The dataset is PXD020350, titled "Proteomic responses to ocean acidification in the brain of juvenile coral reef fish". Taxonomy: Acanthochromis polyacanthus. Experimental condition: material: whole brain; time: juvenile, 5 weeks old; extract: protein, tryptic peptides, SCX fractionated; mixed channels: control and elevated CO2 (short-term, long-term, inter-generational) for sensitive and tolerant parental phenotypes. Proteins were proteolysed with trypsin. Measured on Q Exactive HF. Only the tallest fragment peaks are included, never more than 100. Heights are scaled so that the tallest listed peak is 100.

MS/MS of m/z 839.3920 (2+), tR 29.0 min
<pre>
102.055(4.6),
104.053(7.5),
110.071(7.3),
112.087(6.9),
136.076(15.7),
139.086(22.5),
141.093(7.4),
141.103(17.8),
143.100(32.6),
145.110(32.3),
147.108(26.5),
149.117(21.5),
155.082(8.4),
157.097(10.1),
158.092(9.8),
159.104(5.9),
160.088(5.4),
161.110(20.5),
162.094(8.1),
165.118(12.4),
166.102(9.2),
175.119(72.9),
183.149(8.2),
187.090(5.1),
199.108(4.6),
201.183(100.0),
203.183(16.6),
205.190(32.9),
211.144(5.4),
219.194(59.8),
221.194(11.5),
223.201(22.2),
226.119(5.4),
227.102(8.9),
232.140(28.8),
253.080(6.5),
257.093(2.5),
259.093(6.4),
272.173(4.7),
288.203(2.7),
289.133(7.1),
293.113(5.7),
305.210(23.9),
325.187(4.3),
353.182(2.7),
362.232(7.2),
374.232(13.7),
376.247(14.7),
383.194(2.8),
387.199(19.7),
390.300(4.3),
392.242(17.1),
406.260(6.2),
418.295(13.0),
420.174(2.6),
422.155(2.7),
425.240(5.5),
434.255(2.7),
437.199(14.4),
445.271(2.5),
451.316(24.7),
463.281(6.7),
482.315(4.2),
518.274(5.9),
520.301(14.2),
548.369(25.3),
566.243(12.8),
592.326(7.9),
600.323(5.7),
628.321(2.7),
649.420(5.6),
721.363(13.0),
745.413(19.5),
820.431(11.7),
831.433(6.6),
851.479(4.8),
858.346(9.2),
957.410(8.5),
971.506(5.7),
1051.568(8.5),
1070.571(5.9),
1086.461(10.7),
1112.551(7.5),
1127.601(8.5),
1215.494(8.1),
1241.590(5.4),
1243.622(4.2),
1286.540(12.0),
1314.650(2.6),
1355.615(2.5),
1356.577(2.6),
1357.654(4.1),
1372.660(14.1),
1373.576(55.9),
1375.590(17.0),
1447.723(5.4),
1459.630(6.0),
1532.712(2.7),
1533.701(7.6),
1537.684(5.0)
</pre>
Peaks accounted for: 175.119: y_1 +R, 437.199: y_3 +MM, 566.243: y_4 +E, 858.346: y_6 +YE, 957.410: y_7 +V, 1086.461: y_8 +E, 1215.494: y_9 +E, 1286.540: y_10 +A, 392.242: b_1 +[+304.2054]-S, 463.281: b_2 +A, 592.326: b_3 +E, 721.363: b_4 +E, 820.431: b_5 +V, 1112.551: b_7 +YE, 1241.590: b_8 +E, 158.092: y_1-NH3, 289.133: y_2-NH3, 420.174: y_3-NH3, 445.271: b_2-H2O, 422.155: YEE internal, 102.055: imm E, 104.053: imm M, 112.087: imm R-NH3, 136.076: imm Y, 305.210: whole tag
Likeliest peptide: [+304.2054]-SAEEVYEEMMR
How sure: secure, 99%
Runners-up: none
Chemical formula: C63[13C]7H112N17[15N]O25S2
Mass error: +0.1 ppm
Cleavages seen: 8 of 10
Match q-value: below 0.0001
Protein: Bassoon presynaptic cytomatrix protein (BSN, A0A3Q1ESJ5)
Residues: 1108-1118
Protein's organism: Acanthochromis polyacanthus
Neutral mass: 1676.769 Da